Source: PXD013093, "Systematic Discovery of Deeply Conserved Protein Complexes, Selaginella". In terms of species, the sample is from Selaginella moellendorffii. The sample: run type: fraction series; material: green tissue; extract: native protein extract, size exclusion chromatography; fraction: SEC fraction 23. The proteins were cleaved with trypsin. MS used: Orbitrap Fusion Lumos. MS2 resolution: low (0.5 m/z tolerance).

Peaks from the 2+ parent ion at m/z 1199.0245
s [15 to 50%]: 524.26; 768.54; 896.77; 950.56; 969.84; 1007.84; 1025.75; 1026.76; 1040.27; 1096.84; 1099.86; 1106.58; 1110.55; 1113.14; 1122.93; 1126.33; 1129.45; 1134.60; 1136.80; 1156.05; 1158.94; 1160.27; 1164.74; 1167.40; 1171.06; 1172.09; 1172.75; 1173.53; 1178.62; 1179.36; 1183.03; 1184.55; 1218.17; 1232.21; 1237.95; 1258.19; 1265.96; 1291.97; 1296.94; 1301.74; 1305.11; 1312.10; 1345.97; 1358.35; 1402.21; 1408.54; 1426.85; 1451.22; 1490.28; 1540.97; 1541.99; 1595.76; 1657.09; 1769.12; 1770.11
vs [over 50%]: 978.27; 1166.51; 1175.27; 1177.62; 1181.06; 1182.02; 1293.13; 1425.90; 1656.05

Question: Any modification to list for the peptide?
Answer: No, none.

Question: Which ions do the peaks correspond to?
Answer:
524.26: y4
768.54: y6 +ED
896.77: y7 +K
1025.75: y8 +E
1096.84: y9 +A
1425.90: y12 +NNT
1540.97: y13 +D
1656.05: y14 +D
1769.12: y15 +L
978.27: y16^2 +W
1301.74: b11
1007.84: y8-H2O
1026.76: y8+i
1426.85: y12+i
1541.99: y13+i
1657.09: y14+i
1770.11: y15+i

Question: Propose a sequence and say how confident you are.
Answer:
1. EALEWLDDNNTAEKEDFDDK | high, 99%

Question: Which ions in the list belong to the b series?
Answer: b11.

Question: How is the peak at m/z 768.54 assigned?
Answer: m/z 768.54 = y6; the last 6 residues (EDFDDK), charge 1+.

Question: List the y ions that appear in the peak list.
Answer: y4, y6, y7, y8, y9, y12, y13, y14, y15 and y16.

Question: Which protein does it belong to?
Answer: Uncharacterized protein (SELMODRAFT_444846, D8SDD9), residues 601 to 620; it is shared, with other genes numbering 1.